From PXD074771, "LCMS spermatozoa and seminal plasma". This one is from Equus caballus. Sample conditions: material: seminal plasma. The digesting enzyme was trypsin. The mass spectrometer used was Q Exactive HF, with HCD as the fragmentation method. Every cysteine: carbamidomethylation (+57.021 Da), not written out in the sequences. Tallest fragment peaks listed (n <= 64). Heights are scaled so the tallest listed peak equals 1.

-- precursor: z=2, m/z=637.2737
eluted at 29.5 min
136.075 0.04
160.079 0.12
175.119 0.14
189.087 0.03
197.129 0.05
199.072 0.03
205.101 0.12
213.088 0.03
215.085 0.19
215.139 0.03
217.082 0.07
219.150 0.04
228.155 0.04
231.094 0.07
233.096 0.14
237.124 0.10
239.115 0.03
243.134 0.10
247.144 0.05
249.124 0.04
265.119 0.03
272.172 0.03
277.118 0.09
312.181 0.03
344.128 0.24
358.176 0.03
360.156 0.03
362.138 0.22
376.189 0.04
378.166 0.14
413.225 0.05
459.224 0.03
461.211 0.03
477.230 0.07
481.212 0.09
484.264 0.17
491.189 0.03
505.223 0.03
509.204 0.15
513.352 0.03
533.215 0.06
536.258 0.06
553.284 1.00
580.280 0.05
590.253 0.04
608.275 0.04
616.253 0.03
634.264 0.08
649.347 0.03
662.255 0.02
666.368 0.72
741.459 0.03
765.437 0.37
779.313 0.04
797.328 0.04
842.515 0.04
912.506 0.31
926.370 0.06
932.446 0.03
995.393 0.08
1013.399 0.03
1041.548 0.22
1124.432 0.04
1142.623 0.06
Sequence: TYMHTYESEI
Match confidence: 90%
Next best: -
Mods: none
Explained intensity: 12%
Protein match: Autotaxin (ENPP2, A0A3Q2HYR4)
Residues: 1002-1011
Neutral mass: 1272.533 Da
Residues whose order the peaks leave open: T1-Y2, M3-H4, E9-I10
Explained peaks:
y2-H2O 243.13
a2 237.12
b8-H2O 995.39
b5 634.26
b7 926.37
b4 533.22
immonium Y 136.08
b6-H2O 779.31
b9-H2O 1124.43
b6 797.33
b8 1013.40
y8²⁺ 505.22
b5-H2O 616.25
b2 265.12